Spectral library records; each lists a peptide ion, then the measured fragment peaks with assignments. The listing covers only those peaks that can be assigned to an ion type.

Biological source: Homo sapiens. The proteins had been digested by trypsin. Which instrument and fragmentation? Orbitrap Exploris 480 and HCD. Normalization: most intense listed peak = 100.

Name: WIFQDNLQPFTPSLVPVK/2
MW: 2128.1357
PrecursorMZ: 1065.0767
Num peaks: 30
120.0812 36 F immonium
129.1024 47 y1-H2O
130.0868 13 y1-NH3
147.1129 21 y1
159.0923 23 W immonium
169.1342 12 VP-CO internal
197.1293 17 VP internal
199.1083 10 TP internal
226.1193 11 QP internal
228.1352 12 NL internal
242.1507 9 LQ internal
244.0948 10 QD internal
272.1764 58 a2
276.1348 15 FQ internal
286.1395 20 TPS internal
298.1776 9 PSL internal
300.1710 26 b2
343.2345 68 y3
346.1785 10 PFT internal
391.1615 10 FQD internal
397.2427 10 PSLV internal
442.3022 15 y4
643.3440 16 PFTPSL internal
739.4767 32 y7
840.5186 12 y8
917.4513 15 b7
1028.4899 13 b8-NH3
1084.6378 100 y10
1195.6693 16 y11-NH3
1554.8528 8 y14
Match confidence: 99%

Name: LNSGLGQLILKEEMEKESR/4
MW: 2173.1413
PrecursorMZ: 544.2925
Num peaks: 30
143.1180 47 GL-CO internal
171.1128 19 GL internal
174.0878 17 NS-CO internal
175.1193 43 y1
186.0872 51 GQ internal
199.1804 29 LI-CO internal
200.1396 26 a2
202.0824 33 NS internal
211.1078 47 b2-NH3
227.1764 16 LI internal
228.1343 53 b2
262.1511 56 y2
299.1726 41 LGQ internal
391.1949 20 y3
519.2969 26 y4
563.9647 15 y14^3
583.2775 64 y9^2
639.8205 81 y10^2
648.3286 37 y5
652.3318 16 b7-H2O
696.3613 72 y11^2
752.9082 61 y12^2
779.3672 25 y6
845.4488 100 y14^2
908.4109 42 y7
930.5000 20 y16^2
930.9984 26 y16^2 isotope
1037.4545 90 y8
1165.5519 43 y9
1278.6349 46 y10
Match confidence: 99%

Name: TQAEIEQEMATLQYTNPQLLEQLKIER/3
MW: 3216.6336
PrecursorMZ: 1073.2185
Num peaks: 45
136.0756 22 Y immonium
175.1189 25 y1
201.0860 10 AE internal
202.1186 8 a2
212.1028 10 b2-H2O
216.0977 9 TN internal
226.1190 11 PQ internal
230.1132 100 b2
242.1496 11 LQ internal
258.1084 10 EQ internal
301.1499 44 b3
304.1635 12 y2
314.1723 9 AEI internal
402.1976 8 a4
412.1811 13 b4-H2O
417.2457 15 y3
430.1925 47 b4
543.2853 13 b5
545.3458 14 y4
683.9065 21 y11^2
872.9819 10 y14^2
915.5306 23 y7
928.5015 8 y15-NH3^2
929.4218 12 b8
993.5548 9 y16^2
1028.6139 28 y8
1044.0879 9 y17^2
1044.5834 13 y17^2 isotope
1079.5996 13 y18^2
1141.6945 16 y9
1145.1213 10 y19^2
1145.6157 18 y19^2 isotope
1209.6340 10 y20^2
1265.1726 11 y21-NH3^2
1273.6638 10 y21^2
1329.6790 11 y22-NH3^2
1338.1974 10 y22^2
1338.6917 24 y22^2 isotope
1366.8049 90 y11
1480.8418 27 y12
1494.7646 12 y25^2
1581.8940 32 y13
1744.9609 29 y14
1873.0083 19 y15
1986.0953 8 y16
Match confidence: 99%

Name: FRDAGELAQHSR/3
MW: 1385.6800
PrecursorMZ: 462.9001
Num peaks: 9
175.1187 47 y1
200.1087 23 y3^2
262.1501 26 y2
399.2072 57 y3
527.2712 35 y4
547.2572 31 b5
598.3026 54 y5
676.3024 100 b6
789.3857 29 b7
Match confidence: 99%

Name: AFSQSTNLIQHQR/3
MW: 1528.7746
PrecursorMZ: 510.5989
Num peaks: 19
120.0808 100 F immonium
175.1191 27 y1
191.1180 45 a2
216.0978 17 SQ internal
219.1126 10 b2
303.1304 6 SQS internal
303.1778 9 y2
440.2397 17 y3
548.7974 9 y9^2
551.2701 5 y4-NH3
568.2938 31 y4
603.8186 4 y10-H2O^2
604.3140 8 y10-NH3^2
656.3489 7 y11^2
681.3792 21 y5
794.4659 8 y6
908.5094 12 y7
1009.5651 6 y8
1096.5853 13 y9
Match confidence: 99%